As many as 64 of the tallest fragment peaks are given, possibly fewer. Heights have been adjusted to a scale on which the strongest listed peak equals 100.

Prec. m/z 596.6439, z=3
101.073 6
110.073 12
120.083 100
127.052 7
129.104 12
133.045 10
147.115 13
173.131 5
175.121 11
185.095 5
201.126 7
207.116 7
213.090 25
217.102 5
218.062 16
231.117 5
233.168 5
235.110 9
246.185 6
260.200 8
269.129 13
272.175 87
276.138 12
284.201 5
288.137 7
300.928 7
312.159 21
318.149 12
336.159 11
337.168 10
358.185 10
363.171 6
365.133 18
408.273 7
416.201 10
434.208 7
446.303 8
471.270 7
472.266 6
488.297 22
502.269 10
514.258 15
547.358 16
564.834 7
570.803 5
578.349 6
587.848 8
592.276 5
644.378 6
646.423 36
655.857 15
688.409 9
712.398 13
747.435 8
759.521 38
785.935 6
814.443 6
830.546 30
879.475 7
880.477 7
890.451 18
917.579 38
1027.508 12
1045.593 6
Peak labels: 175.121 (y1 +R); 644.378 (y5); 890.451 (y7 +MD); 1027.508 (y8 +H); 514.258 (y8^2); 570.803 (y9^2 +L); 655.857 (y11^2 +GL); 712.398 (y12^2 +L); 785.935 (y13^2 +F); 814.443 (y14^2 +G); 218.062 (b2 +C[Carbamidomethyl]G); 365.133 (b3 +F); 133.045 (a1); 284.201 (LGL internal); 101.073 (imm(Q)); 110.073 (imm(H)); 120.083 (imm(F))
Suggested sequence: C[Carbamidomethyl]GFLGLLHMDVIQER
ID confidence: 99%
Modifications: carbamidomethylation on C1 | Monoisotopic mass: 1786.8858 Da | Precursor mass error: +13.4 ppm | Share of listed intensity explained: 31% | Measured neutral mass: 1786.910 Da | Order not fixed by the main ion series: G5-L6, M9-D10, V11-E14

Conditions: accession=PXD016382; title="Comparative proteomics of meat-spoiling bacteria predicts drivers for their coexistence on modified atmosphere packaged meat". Experimental condition: material: bacterial cells; medium: meat simulation medium; time: exponential growth phase. The peptides come from proteins digested with trypsin. Setup: Q Exactive HF-X, HCD.